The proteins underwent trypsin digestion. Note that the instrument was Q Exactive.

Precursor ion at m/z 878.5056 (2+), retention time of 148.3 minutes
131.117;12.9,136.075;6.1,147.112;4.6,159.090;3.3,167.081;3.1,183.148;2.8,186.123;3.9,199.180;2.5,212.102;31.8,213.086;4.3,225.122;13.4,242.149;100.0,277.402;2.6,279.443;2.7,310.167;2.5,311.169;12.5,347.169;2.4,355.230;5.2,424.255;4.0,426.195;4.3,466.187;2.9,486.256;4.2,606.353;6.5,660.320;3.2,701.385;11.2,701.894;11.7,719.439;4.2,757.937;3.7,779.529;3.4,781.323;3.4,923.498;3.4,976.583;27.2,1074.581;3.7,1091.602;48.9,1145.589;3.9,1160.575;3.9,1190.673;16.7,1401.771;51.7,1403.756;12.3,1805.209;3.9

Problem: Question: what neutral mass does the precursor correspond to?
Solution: With 1.00728 as the proton mass, (m/z − 1.00728) × 2 = 1754.997 Da.

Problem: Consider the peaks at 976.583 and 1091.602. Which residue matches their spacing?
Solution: Delta = 115.019; match: asparagine (N) with deamidation (residue mass 115.027).

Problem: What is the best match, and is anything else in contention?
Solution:
- LQIPNVN(+0.98)GSLLAQFLK, confident

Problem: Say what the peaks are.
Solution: 147.112 (y1), 212.102 (int. PN), 225.122 (b2-NH3), 242.149 (b2), 311.169 (int. PNV), 347.169 (int. AQF), 355.230 (b3), 424.255 (int. IPNV), 426.195 (int. PNVN(+0.98)), 606.353 (y5), 701.385 (y13 2+), 719.439 (y6), 757.937 (y14 2+), 976.583 (y9), 1074.581 (y10-NH3), 1091.602 (y10), 1190.673 (y11), 1401.771 (y13)

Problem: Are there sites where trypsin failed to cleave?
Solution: No missed cleavages.

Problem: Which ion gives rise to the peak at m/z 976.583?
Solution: The annotation at m/z 976.583 is y9, which stands for the last 9 residues (GSLLAQFLK), charge 1+.